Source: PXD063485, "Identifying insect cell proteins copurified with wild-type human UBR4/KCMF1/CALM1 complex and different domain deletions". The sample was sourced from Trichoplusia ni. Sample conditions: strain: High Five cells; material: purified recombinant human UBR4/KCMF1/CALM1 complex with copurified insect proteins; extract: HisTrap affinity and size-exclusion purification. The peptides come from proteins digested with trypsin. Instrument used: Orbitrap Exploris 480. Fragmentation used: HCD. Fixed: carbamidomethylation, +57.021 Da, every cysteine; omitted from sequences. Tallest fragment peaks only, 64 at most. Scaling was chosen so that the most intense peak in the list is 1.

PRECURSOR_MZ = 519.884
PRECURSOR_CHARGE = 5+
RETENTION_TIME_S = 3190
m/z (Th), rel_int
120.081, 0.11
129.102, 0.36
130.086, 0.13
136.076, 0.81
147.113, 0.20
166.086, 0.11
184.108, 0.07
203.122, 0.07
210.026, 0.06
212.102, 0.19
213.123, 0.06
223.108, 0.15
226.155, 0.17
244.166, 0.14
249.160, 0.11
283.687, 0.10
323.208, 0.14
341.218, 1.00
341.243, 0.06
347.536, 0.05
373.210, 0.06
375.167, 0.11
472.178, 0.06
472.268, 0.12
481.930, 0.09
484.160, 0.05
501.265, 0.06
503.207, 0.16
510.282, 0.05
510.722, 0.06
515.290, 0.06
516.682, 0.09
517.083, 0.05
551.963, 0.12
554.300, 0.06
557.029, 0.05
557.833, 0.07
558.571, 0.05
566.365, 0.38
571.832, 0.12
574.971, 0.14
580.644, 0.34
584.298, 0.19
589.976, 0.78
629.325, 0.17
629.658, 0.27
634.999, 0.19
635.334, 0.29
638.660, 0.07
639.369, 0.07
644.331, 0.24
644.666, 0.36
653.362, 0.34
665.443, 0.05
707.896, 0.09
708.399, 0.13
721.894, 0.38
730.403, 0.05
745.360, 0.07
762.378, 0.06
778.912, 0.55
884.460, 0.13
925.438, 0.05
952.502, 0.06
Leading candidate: (-17.03)-QLLRRHQNLYHNPNYVPKPPK (99%)
PTMs: cyclisation to pyroglutamate on the N-terminus; Formula: C119H183N37O29; Share of listed intensity explained: 62%; Cleavages seen: 12 of 20; Protein's organism: Trichoplusia ni; Observed mass: 2594.384 Da; Stretches of unproven order: Q1-N8, P17-K18
Assignments: y1-H2O 129.102, y1-NH3 130.086, Y immonium 136.076, y1 147.113, int. NP-CO 184.108, int. NP 212.102, y2-H2O 226.155, y2 244.166, y5++ 283.687, y3-H2O 323.208, y3 341.218, int. PNY 375.167, b8++ 515.290, b13+++ 551.963, y5 566.365, b9++ 571.832, b14+++ 589.976, b15+++ 644.331, b15+++ M+1 644.666, b10++ 653.362, b11++ 721.894, b12++ 778.912, b14++ 884.460